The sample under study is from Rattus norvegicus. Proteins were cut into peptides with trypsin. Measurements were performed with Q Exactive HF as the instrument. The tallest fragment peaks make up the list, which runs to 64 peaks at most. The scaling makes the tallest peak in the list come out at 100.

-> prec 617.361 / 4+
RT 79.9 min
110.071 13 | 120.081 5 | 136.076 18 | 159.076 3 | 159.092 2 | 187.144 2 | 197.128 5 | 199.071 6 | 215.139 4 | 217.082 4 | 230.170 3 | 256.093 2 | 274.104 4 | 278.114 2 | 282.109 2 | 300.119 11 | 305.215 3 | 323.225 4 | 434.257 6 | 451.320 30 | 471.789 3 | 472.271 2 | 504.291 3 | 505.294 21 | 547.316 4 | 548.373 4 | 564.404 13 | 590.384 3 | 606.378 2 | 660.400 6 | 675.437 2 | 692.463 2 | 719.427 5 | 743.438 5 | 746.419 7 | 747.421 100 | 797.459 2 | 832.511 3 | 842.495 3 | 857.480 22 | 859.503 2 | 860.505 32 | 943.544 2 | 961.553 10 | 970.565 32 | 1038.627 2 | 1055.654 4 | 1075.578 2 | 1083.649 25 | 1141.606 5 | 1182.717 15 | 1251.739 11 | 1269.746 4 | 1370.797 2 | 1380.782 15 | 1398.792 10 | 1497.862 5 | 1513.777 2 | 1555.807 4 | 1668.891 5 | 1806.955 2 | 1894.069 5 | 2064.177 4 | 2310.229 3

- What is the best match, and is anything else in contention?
  (+304.21)-TLSHNLLVSEVYNQLK(+304.21)
Chance of being right: 99%

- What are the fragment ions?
  110.071: H immonium, 136.076: Y immonium, 199.071: SE-H2O internal, 217.082: SE internal, 278.114: YN internal, 305.215: tag ion, 451.320: y1, 564.404: y2, 606.378: b3, 675.437: y3-NH3, 692.463: y3, 743.438: b4, 857.480: b5, 970.565: b6, 1055.654: a7, 1083.649: b7, 1182.717: b8, 1251.739: b9-H2O, 1269.746: b9, 1370.797: a10, 1380.782: b10-H2O, 1398.792: b10, 1497.862: b11

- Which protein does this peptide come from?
  Cullin-4B (Cul4b, A6JMK5), residues 921 to 936.